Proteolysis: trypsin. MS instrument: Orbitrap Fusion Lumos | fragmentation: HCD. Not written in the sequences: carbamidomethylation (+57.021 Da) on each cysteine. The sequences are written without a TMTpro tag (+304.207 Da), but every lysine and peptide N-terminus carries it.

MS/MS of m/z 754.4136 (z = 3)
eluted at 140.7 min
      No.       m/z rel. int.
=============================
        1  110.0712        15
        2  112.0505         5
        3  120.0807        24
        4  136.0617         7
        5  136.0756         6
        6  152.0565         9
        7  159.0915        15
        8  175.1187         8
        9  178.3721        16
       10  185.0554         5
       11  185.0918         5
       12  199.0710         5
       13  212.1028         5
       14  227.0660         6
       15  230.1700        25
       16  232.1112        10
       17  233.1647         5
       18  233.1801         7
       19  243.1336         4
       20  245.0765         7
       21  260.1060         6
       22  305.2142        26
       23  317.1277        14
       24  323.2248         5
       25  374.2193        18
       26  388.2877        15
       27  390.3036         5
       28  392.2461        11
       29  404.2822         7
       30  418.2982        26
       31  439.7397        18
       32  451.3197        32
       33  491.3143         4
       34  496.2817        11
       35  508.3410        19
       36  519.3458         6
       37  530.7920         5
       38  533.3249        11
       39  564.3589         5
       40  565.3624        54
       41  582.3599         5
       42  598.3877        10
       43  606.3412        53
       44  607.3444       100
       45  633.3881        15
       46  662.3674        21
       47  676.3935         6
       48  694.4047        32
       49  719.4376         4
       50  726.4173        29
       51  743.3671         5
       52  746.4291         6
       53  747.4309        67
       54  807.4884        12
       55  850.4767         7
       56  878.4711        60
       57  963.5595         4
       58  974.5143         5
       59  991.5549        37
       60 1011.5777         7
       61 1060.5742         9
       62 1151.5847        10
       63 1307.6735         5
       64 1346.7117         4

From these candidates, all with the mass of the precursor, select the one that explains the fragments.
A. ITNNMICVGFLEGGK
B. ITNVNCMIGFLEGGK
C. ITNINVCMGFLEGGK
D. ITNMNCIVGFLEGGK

The answer is A. Matched b and y ions per candidate: 14 for A, 10 for B, 10 for C and 12 for D.

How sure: confident
What each peak is: 120.08 F immonium, 232.11 internal CV-CO, 243.13 internal LE, 260.11 internal CV, 305.21 intact tag, 317.13 internal CVG, 390.30 a1, 418.30 b1, 451.32 y1, 491.31 y2-NH3, 508.34 y2, 519.35 b2, 565.36 y3, 633.39 b3, 676.39 y4-H2O, 694.40 y4, 719.44 a4, 747.43 b4, 807.49 y5, 850.48 a5, 878.47 b5, 963.56 a6, 991.55 b6, 1011.58 y7, 1151.58 b7, 1307.67 b9